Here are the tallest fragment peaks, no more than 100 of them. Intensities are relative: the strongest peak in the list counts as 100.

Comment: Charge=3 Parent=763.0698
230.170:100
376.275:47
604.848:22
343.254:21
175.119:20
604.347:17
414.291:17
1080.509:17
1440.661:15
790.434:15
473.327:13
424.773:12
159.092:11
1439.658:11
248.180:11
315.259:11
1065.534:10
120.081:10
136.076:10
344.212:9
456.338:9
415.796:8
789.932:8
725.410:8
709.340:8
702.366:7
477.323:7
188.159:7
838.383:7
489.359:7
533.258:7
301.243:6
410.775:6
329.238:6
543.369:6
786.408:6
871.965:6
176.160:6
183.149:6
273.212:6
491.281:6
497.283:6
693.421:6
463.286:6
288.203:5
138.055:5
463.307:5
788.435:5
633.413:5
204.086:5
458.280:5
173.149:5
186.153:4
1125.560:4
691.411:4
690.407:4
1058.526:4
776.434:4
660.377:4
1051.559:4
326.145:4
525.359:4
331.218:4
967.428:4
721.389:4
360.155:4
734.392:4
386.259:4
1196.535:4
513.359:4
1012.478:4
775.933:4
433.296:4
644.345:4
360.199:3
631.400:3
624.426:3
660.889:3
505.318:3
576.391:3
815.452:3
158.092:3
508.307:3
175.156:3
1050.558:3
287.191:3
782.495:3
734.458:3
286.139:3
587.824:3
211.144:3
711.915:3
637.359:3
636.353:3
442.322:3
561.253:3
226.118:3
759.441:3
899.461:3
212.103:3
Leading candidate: [+229.1629]-NFK[+229.1629]PFDLEEYWGQR - very strong
Modifications: a TMT 6/10/11-plex tag on the N-terminus and a TMT 6/10/11-plex tag on K3
Mass error: +1.6 ppm
Share of listed intensity explained: 43%
Protein: GEO11246p1 (LD45253, Q9VL29)
Protein's organism: Drosophila melanogaster
Neutral mass: 2286.188 Da
Ion assignments: 175.119 = y1, 360.199 = y3, 709.340 = y5, 838.383 = y6, 967.428 = y7, 1080.509 = y8, 1439.658 = y11, 344.212 = b1, 491.281 = b2, 424.773 = b3++, 604.347 = b6++, 660.889 = b7++, 725.410 = b8++, 789.932 = b9++, 158.092 = y1-NH3, 463.286 = a2, 360.155 = int(PFD), 120.081 = immonium F, 136.076 = immonium Y, 159.092 = immonium W, 230.170 = whole tag, 604.848 = b6++ 13C, 790.434 = b9++ 13C, 1440.661 = y11 13C

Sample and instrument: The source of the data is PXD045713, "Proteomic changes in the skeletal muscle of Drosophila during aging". organism=Drosophila melanogaster. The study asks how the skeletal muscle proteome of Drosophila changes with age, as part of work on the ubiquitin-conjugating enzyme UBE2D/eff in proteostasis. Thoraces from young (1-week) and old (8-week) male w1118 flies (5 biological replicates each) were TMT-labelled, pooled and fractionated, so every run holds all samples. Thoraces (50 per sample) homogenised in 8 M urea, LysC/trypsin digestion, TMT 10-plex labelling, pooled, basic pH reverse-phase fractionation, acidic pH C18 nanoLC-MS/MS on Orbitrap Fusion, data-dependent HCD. Experimental condition: run type: fraction series; strain: w1118; material: thorax (skeletal muscle), male; mixed conditions: age 1 week and 8 weeks; fraction: 6. The sample was digested using trypsin. Fragmentation was carried out by HCD, with Orbitrap Fusion as the instrument.